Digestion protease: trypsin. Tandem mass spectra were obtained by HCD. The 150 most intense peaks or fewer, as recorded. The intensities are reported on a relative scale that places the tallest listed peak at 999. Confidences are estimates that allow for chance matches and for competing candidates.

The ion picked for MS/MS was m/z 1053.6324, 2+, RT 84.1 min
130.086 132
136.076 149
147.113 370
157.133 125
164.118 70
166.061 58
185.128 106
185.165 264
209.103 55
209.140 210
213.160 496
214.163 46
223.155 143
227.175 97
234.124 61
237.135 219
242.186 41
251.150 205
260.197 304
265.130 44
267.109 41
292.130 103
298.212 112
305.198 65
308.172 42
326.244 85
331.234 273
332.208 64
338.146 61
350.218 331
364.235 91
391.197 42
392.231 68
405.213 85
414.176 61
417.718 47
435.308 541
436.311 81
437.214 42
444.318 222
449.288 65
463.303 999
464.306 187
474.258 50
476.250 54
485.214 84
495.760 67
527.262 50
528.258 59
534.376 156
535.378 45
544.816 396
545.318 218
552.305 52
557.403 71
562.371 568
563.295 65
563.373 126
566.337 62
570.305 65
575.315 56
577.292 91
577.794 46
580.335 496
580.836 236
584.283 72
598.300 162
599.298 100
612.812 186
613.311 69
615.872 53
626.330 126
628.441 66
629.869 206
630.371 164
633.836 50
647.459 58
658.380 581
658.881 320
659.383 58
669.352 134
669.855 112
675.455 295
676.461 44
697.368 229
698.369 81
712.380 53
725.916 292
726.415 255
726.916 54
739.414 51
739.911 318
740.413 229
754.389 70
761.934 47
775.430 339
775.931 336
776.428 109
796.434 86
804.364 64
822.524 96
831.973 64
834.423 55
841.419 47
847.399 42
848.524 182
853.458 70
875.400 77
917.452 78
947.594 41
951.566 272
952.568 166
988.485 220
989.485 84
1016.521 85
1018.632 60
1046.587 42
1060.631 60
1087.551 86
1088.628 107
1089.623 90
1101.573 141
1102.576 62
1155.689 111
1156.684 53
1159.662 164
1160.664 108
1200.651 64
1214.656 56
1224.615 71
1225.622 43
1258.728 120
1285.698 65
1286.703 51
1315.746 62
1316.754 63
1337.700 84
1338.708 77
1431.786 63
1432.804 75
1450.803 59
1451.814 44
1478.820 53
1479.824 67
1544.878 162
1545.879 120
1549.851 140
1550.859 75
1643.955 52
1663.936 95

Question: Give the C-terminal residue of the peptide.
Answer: That is lysine (K).

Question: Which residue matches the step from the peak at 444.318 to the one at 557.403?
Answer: Observed 113.085, residue mass 113.084, matched to leucine or isoleucine (L/I).

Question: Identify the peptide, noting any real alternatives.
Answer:
- VLLHVLFEHAVGYALLALK (firm, 99%)

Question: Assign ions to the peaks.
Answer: 130.09 y1-NH3; 136.08 Imm-Y; 147.11 y1; 157.13 int AL-CO; 185.13 int AL; 185.17 a2; 209.10 int HA; 209.14 int HV-CO; 213.16 b2; 214.16 b2 isotope; 223.16 int LH-CO; 227.18 int LL; 237.14 int HV; 242.19 y2-H2O; 251.15 int LH; 260.20 y2; 267.11 int EH; 292.13 int GYA; 298.21 int ALL; 308.17 int HAV; 326.24 b3; 331.23 y3; 338.15 int EHA; 350.22 int LHV; 364.24 int LLH; 391.20 int AVGY; 405.21 int GYAL; 414.18 int FEH; 435.31 a4; 436.31 a4 isotope; 437.21 int EHAV; 444.32 y4; 463.30 b4; 464.31 b4 isotope; 485.21 int FEHA; 527.26 int LFEH; 534.38 a5; 535.38 a5 isotope; 544.82 b9 2+; 545.32 b9 2+ isotope; 557.40 y5; 562.37 b5; 563.37 b5 isotope; 580.34 b10 2+; 580.84 b10 2+ isotope; 628.44 y6; 629.87 b11 2+; 630.37 b11 2+ isotope; 647.46 a6; 658.38 b12 2+; 658.88 b12 2+ isotope; 659.38 b12 2+ 2nd isotope; 675.46 b6; 676.46 b6 isotope; 739.91 b13 2+; 740.41 b13 2+ isotope; 775.43 b14 2+; 775.93 b14 2+ isotope; 776.43 b14 2+ 2nd isotope; 822.52 b7; 831.97 b15 2+; 848.52 y8; 947.59 y9; 951.57 b8; 952.57 b8 isotope; 1018.63 y10; 1060.63 a9; 1088.63 b9; 1089.62 b9 isotope; 1155.69 y11; 1156.68 y11 isotope; 1159.66 b10; 1160.66 b10 isotope; 1258.73 b11; 1315.75 b12; 1316.75 b12 isotope; 1478.82 b13; 1479.82 b13 isotope; 1544.88 y14; 1545.88 y14 isotope; 1549.85 b14; 1550.86 b14 isotope; 1643.96 y15

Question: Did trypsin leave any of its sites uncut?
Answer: No missed cleavages.

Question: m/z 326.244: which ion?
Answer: The peak at m/z 326.244 is the ion b3, which here means the first 3 residues (VLL), charge 1+.